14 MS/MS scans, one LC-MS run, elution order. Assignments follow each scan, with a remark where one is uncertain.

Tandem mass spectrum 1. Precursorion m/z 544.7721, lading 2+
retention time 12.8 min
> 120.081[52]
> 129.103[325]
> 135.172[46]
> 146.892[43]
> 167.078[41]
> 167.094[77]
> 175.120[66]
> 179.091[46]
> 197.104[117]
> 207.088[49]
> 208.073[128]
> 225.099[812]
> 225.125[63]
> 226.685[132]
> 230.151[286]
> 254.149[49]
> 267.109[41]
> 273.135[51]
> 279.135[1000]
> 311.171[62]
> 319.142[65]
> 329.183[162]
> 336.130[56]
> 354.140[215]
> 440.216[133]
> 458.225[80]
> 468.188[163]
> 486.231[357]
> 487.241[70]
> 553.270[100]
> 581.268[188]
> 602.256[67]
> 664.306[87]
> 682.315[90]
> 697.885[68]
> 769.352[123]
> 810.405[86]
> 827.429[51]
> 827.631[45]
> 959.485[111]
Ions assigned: y2 +PY at 279.135, b2 +SH at 225.099, b3 +E at 354.140, b5 +GG at 468.188, b6 +I at 581.268, b7 +T at 682.315, b8 +K at 810.405, b2-H2O at 207.088, b3-H2O at 336.130, b7-H2O at 664.306, a2 at 197.104, a6 at 553.270, int. TK at 230.151, int. HE at 267.109, int. GGIT at 329.183
Best candidate: SHEGGITKPY (prob. 99%)
Modified residues: none; Molecular formula: C48H73N13O16; Calculated monoisotopic mass: 1087.5298 Da; Specificity: one end was not made by the enzyme

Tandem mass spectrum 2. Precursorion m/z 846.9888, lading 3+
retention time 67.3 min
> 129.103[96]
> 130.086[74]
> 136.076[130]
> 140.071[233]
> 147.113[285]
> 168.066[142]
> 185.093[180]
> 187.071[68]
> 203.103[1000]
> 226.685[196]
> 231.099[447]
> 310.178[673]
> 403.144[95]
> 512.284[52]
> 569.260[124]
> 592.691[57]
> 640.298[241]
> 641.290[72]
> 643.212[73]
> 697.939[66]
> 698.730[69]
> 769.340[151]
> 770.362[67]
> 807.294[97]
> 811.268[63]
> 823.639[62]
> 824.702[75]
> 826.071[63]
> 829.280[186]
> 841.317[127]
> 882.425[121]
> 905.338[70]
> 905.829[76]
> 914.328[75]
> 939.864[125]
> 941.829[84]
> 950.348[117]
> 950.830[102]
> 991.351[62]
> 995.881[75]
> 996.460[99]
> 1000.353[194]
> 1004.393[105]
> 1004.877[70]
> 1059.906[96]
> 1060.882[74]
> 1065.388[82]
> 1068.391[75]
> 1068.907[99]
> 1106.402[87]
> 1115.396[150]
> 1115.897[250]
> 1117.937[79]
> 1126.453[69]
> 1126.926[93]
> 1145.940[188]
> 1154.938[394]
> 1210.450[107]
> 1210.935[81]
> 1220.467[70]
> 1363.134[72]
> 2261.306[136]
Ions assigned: y1 +K at 147.113, y2 +Y at 310.178, y5 +SGD at 569.260, y6 +A at 640.298, y7 +E at 769.340, y8 +L at 882.425, y9 +N at 996.460, y16++ at 939.864, y17++ +E at 1004.393, y18++ +E at 1068.907, y20++ +GD at 1154.938, b2 +TE at 231.099, b4 +GD at 403.144, y1-H2O at 129.103, y1-NH3 at 130.086, y17-NH3++ at 995.881, y18-H2O++ at 1059.906, y20-H2O++ at 1145.940, y21-H2O++ at 1210.450, y21-NH3++ at 1210.935, a2 at 203.103, parent-NH3+++ at 841.317, int. EG at 187.071, immonium Y at 136.076
Best candidate: TEGDEEAEEEQEENLEASGDYK, carrying a potassium ion in place of a proton (+37.956 Da) at an undetermined site (prob. 90%)

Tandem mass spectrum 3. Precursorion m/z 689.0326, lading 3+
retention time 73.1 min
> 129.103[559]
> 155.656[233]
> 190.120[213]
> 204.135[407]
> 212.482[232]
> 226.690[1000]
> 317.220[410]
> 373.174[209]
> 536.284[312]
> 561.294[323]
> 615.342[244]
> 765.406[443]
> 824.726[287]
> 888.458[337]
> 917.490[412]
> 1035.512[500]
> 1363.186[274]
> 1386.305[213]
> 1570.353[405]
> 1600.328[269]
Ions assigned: y2 +GK at 204.135, y3 +I at 317.220, y5 +ED at 561.294, y8 +DLK at 917.490, y14++ at 765.406, b5 at 536.284, b10 at 1035.512, y1-H2O at 129.103, b9-H2O at 888.458, int. KED at 373.174
Best candidate: EGIVHPTTAEIDLKEDIGK (prob. 90%)
Modified residues: none; Molecular formula: C90H149N23O32; Calculated monoisotopic mass: 2064.0739 Da; Specificity: one end was not made by the enzyme

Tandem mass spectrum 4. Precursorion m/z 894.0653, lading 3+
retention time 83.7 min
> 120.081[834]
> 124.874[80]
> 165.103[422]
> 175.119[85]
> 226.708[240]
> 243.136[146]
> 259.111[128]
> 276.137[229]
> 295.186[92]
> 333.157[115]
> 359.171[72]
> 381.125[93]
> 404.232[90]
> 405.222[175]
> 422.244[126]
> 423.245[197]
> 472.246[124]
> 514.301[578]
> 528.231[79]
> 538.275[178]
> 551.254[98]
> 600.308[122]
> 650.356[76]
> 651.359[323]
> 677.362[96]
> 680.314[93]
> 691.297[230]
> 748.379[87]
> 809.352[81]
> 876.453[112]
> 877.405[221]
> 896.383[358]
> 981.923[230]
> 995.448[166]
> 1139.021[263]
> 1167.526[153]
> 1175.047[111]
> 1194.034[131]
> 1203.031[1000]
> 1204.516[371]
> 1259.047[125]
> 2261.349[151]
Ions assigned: y1 +R at 175.119, y5 at 551.254, y6 +E at 680.314, y7 +E at 809.352, y8 +S at 896.383, y9 +V at 995.448, y18++ at 981.923, y21++ +SNL at 1139.021, y23++ +GA at 1203.031, b2 +FQ at 276.137, b3 +G at 333.157, y23-H2O++ at 1194.034, b2-NH3 at 259.111, immonium F at 120.081
Best candidate: FQGASNLTLSETQNGDVSEETMGSR, carrying a sodium ion in place of a proton (+21.982 Da) at an undetermined site (prob. 40%)

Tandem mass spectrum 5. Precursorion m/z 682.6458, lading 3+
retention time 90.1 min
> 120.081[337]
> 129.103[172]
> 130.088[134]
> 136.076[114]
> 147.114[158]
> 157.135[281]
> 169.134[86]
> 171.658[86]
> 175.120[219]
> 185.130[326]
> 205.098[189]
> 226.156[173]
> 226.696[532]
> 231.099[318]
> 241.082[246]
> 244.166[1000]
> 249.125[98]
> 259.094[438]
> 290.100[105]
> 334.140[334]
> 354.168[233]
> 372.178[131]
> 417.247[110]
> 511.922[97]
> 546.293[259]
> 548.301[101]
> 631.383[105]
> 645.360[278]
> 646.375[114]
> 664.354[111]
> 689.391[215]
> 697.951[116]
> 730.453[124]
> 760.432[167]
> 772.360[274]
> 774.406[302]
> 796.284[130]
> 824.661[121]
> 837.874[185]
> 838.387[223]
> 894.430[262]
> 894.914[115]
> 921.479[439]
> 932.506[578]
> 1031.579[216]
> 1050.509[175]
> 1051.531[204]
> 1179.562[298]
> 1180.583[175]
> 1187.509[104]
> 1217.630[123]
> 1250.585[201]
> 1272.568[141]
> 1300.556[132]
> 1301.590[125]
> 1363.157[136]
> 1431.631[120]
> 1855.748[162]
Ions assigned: y1 +K at 147.114, y2 +P at 244.166, y7 at 689.391, y8 +A at 760.432, y15++ at 772.360, y16++ +M at 837.874, y17++ +L at 894.430, b2 +EE at 259.094, b3 +L at 372.178, y1-H2O at 129.103, y1-NH3 at 130.088, y2-H2O at 226.156, b2-H2O at 241.082, b3-H2O at 354.168, b7-H2O at 796.284, a2 at 231.099
Best candidate: EELMSSDLEETAGSTSIPK and a sodium ion in place of a proton (+21.982 Da), position not fixed by the fragments (prob. 40%)

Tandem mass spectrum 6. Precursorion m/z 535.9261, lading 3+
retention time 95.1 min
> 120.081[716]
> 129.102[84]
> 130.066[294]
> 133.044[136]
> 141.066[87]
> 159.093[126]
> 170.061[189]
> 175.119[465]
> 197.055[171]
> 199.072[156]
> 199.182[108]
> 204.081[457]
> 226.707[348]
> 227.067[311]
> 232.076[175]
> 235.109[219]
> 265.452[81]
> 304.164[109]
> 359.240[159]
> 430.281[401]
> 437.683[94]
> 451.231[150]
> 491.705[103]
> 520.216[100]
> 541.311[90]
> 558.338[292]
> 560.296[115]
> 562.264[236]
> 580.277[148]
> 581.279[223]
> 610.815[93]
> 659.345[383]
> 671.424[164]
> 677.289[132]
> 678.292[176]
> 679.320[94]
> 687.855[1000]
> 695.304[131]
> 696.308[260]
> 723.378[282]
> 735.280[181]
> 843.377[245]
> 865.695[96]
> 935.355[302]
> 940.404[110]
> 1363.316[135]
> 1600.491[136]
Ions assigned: y1 +R at 175.119, y3 +LA at 359.240, y4 +A at 430.281, y5 +Q at 558.338, y6 +L at 671.424, y10++ at 560.296, y11++ +T at 610.815, y12++ +P at 659.345, y13++ +G at 687.855, y14++ +A at 723.378, b2 +C[+57.0215]A at 232.076, b7 at 735.280, b9 +AE at 935.355, y5-NH3 at 541.311, a1 at 133.044, a2 at 204.081
Best candidate: C[+57.0215]AGPTPEAELQALAR, carrying a sodium ion in place of a proton (+21.982 Da) at an undetermined site (prob. 90%)

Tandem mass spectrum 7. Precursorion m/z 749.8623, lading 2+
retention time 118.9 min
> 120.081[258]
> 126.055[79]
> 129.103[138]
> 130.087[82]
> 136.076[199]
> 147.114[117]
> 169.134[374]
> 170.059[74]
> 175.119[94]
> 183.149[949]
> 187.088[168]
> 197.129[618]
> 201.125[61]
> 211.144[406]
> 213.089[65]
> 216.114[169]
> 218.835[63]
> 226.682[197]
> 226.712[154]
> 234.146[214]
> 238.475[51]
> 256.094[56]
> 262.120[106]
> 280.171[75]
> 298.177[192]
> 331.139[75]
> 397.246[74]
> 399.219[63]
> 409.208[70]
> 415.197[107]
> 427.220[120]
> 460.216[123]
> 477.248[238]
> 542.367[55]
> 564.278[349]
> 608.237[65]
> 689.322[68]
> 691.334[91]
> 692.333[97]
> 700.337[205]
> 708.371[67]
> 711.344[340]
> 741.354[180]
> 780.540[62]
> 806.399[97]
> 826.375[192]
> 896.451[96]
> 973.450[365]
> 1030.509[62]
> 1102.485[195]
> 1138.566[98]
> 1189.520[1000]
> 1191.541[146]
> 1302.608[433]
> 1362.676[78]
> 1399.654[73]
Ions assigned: none made
Best candidate: none found

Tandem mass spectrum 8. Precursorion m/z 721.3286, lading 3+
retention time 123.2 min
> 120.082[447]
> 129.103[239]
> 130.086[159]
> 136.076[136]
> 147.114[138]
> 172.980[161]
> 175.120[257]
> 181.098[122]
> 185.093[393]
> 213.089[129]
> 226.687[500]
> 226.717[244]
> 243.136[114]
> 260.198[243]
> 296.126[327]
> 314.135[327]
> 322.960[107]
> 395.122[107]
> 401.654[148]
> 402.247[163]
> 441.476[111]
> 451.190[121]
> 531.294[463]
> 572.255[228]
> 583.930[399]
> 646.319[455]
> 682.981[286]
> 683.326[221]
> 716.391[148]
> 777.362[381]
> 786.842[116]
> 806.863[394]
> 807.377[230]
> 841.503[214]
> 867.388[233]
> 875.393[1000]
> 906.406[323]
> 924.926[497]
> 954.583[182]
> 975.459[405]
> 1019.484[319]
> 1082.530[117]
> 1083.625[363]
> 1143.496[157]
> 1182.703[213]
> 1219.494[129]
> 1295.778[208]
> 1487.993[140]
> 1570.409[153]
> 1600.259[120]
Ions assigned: y1 +R at 175.120, y3 +LN at 402.247, y4 +E at 531.294, y5 +D at 646.319, y6 +M at 777.362, y7 +E at 906.406, y8 +L at 1019.484, y13++ at 806.863, y14++ +H at 875.393, y15++ +V at 924.926, y16++ +T at 975.459, b2 +DP at 213.089, b3 +T at 314.135, b7++ at 401.654, b8++ +V at 451.190, b10 +LE at 1143.496, b10++ at 572.255, b3-H2O at 296.126, a2 at 185.093, int. LE at 243.136
Best candidate: DPTVHDDVLELEMDELNR with a sodium ion in place of a proton (+21.982 Da); the site is not settled (prob. 90%)

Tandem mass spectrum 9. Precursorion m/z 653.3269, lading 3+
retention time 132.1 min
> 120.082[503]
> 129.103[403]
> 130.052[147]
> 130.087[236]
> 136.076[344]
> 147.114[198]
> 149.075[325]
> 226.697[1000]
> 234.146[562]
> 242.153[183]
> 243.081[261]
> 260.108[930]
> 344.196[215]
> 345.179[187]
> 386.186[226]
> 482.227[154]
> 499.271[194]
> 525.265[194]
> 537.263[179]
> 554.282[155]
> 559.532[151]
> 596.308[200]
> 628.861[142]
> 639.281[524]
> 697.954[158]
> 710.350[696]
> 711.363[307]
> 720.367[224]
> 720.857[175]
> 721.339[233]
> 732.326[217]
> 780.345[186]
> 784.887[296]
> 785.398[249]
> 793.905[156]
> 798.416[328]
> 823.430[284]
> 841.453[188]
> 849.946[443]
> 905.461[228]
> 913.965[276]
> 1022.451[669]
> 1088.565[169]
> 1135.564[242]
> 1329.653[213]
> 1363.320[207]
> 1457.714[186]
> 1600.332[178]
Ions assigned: y1 +K at 147.114, y2 +S at 234.146, y4 +YQ at 525.265, y5 +A at 596.308, y6 +N at 710.350, y7 +L at 823.430, y11 at 1329.653, y12 +Q at 1457.714, y14++ +LQ at 849.946, y15++ +Q at 913.965, b2 +MQ at 260.108, b6 at 780.345, b8 +LE at 1022.451, b9 +L at 1135.564, y1-H2O at 129.103, y1-NH3 at 130.087, y3-H2O at 344.196, y3-NH3 at 345.179, y12-H2O++ at 720.367, y12-NH3++ at 720.857, y13-NH3++ at 784.887, y15-NH3++ at 905.461, b2-NH3 at 243.081, int. QL at 242.153, immonium Y at 136.076
Best candidate: MQLQQELELLNAYQSK with a sodium ion in place of a proton (+21.982 Da) (unlocalised) (prob. 90%)

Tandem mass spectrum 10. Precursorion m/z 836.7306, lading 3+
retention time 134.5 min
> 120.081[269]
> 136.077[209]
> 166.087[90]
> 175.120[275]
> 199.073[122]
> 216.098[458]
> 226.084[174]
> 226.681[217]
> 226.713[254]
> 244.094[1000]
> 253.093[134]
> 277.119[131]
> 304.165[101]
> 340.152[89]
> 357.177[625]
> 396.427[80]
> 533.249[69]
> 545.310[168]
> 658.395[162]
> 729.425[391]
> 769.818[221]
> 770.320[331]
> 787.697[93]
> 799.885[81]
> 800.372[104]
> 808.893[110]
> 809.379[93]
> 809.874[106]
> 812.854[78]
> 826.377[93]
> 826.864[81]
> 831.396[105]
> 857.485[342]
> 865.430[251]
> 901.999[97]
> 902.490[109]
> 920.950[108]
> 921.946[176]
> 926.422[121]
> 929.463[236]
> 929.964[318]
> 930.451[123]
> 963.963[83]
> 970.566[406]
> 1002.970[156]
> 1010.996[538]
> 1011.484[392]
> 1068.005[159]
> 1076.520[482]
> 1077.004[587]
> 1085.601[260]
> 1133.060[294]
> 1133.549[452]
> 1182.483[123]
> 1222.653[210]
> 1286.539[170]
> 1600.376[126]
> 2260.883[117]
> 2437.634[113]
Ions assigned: y1 +R at 175.120, y2 +E at 304.165, y4 +LQ at 545.310, y5 +I at 658.395, y6 +A at 729.425, y7 +Q at 857.485, y8 +L at 970.566, y9 +D at 1085.601, y10 +H at 1222.653, y13++ +E[+21.9819]QD at 808.893, y14++ +L at 865.430, y15++ +Q at 929.463, y16++ +Y at 1010.996, y17++ +M at 1076.520, y18++ +L at 1133.060, b2 +NE at 244.094, b3 +L at 357.177, b10 at 1286.539, b12++ +HD at 769.818, y13-H2O++ at 799.885, y13-NH3++ at 800.372, y15-NH3++ at 920.950, y17-NH3++ at 1068.005, b2-H2O at 226.084, b3-NH3 at 340.152, a2 at 216.098, int. DH at 253.093, immonium Y at 136.077, b12++ 13C at 770.320, y15++ 13C at 929.964
Best candidate: NELMYQLEQDHDLQAILQER and a sodium ion in place of a proton (+21.982 Da), position not fixed by the fragments (prob. 90%)

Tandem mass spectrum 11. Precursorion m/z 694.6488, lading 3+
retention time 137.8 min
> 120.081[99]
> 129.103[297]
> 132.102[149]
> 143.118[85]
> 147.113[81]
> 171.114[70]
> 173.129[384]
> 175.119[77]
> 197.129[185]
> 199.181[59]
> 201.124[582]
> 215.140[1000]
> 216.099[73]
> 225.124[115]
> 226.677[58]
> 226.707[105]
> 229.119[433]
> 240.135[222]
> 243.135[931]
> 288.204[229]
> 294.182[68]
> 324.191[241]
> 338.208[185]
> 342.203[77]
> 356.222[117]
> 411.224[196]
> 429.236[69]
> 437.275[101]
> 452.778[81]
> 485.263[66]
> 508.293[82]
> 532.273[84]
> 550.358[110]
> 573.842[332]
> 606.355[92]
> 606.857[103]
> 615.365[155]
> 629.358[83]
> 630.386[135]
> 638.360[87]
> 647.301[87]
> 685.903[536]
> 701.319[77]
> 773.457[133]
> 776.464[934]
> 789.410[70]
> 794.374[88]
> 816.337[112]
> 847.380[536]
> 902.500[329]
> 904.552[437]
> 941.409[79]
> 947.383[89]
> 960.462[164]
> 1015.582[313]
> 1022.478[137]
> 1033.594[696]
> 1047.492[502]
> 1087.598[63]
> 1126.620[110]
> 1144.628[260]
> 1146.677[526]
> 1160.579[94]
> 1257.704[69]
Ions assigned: y1 +K at 147.113, y2 +F at 294.182, y5 +YED at 701.319, y6 +D at 816.337, y7 +M at 947.383, y16++ at 941.409, b2 +SL at 201.124, b8 at 794.374, b10 +VE at 1022.478, y1-H2O at 129.103, a2 at 173.129, immonium F at 120.081
Best candidate: SLSQEGVAVEIMDYEDFK with a sodium ion in place of a proton (+21.982 Da) (unlocalised) (prob. 40%)

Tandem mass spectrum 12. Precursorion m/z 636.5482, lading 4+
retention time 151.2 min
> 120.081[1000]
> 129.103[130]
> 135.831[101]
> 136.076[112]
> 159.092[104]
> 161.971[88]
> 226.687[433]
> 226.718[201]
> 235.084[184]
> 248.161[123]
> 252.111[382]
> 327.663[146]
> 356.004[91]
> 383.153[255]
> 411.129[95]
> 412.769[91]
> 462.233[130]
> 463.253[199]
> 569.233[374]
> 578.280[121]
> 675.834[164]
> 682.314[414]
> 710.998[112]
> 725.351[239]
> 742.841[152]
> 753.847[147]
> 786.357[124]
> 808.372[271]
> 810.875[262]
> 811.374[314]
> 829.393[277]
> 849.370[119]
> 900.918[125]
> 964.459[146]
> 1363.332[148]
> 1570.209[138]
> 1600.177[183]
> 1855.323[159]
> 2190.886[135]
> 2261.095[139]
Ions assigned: y2 +TK at 248.161, y4 +SQ at 463.253, y5 +D at 578.280, y6 +F at 725.351, y8++ +PT at 462.233, y14++ at 808.372, b2 +NH at 252.111, b3 +M at 383.153, b4 +W at 569.233, b5 +I at 682.314, b6 +F at 829.393, b12++ at 753.847, b13++ +N at 810.875, y1-H2O at 129.103, y13-NH3++ at 742.841, b2-NH3 at 235.084, b6-H2O at 811.374, b15-H2O++ at 900.918, immonium F at 120.081, immonium W at 159.092
Best candidate: NHMWIFVNALIENPTFDSQTK, carrying a calcium ion in place of two protons (+37.947 Da) at an undetermined site (prob. 90%)

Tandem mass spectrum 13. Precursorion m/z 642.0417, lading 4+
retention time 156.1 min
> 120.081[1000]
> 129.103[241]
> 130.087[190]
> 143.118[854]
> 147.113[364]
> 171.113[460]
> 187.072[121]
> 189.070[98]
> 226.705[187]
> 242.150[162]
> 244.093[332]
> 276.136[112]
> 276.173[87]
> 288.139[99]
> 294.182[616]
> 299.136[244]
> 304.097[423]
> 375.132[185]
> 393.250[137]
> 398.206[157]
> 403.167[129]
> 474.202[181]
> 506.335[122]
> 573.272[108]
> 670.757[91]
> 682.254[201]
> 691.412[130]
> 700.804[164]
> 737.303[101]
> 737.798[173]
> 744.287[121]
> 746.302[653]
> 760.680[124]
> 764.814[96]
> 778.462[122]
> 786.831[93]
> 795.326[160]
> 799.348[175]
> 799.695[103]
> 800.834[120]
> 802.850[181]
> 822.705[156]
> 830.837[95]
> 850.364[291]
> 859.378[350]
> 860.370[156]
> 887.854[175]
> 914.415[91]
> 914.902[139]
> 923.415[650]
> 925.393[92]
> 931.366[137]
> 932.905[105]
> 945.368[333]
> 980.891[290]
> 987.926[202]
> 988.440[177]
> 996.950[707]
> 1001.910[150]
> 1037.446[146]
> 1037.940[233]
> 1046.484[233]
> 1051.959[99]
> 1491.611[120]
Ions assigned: y1 +K at 147.113, y2 +F at 294.182, y3 +V at 393.250, y4 +L at 506.335, y6 +GQ at 691.412, y12++ at 746.302, y13++ +L at 802.850, y16++ +GAL at 923.415, y17++ +F at 996.950, y18++ +V at 1046.484, b2 +VA at 171.113, b5 +DGM at 474.202, b6 +V at 573.272, y1-H2O at 129.103, y1-NH3 at 130.087, y2-H2O at 276.173, y12-H2O++ at 737.303, y16-H2O++ at 914.415, y16-NH3++ at 914.902, y17-NH3++ at 988.440, a2 at 143.118, int. AD at 187.072, int. GM at 189.070, int. QL at 242.150, int. ADG at 244.093, int. FGA at 276.136, int. GMV at 288.139, int. DGM at 304.097, int. ADGM at 375.132, int. DGMV at 403.167, immonium F at 120.081
Best candidate: VADGMVFGALLPC[+57.0215]EEC[+57.0215]SGQLVFK with a calcium ion in place of two protons (+37.947 Da) (unlocalised) (prob. 90%)

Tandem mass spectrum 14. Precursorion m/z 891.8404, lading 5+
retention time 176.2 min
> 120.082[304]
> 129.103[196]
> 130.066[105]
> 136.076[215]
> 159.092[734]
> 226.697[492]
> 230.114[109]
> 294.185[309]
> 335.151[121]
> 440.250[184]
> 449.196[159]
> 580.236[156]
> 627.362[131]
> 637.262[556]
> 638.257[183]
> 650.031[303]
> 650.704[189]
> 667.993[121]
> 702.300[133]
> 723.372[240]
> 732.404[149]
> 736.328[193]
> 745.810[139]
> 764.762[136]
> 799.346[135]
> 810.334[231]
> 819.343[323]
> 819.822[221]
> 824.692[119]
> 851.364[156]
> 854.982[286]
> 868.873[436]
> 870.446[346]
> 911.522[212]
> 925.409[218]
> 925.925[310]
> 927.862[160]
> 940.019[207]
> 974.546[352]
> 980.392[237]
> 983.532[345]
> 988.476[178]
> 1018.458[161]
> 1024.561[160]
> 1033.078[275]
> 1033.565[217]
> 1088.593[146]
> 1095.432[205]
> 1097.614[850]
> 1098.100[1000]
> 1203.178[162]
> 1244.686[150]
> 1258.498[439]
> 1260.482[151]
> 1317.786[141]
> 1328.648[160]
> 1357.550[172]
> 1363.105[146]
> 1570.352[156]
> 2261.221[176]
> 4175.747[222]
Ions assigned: y2 +C[+57.0215]R at 335.151, y3 +N at 449.196, y4 +M at 580.236, y5 +G at 637.262, y6 +V at 736.328, y7 +D at 851.364, y8 +E at 980.392, y9 +D at 1095.432, y10 +Y at 1258.498, y11 +V at 1357.550, y33+++ at 1328.648, b14++ at 854.982, b15++ +I at 911.522, b16++ +G at 940.019, b17++ +S at 983.532, b18++ +V at 1033.078, b19++ +E at 1097.614, b17-H2O++ at 974.546, b18-NH3++ at 1024.561, b19-H2O++ at 1088.593, b22-NH3++ at 1244.686, int. TQ at 230.114, int. PLTQ at 440.250, immonium F at 120.082, immonium Y at 136.076, immonium W at 159.092
Best candidate: KTQLEHILLRPDTYIGSVEPLTQFMWVYDEDVGMNC[+57.0215]R picked at isotope +1 (prob. 90%)
Modified residues: carbamidomethylation on C36; Molecular formula: C198H305N51O60S3; Calculated monoisotopic mass: 4453.1545 Da

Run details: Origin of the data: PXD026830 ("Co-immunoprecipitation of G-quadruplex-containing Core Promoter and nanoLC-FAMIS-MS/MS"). The sample was prepared from Homo sapiens. The sample: strain: HEK293T; material: nuclear extract; extract: pull-down with biotinylated G4-containing core promoter DNA; treatment: vehicle (DMSO). Digestion enzyme: trypsin. How were the spectra acquired? On Orbitrap Exploris 480, using HCD.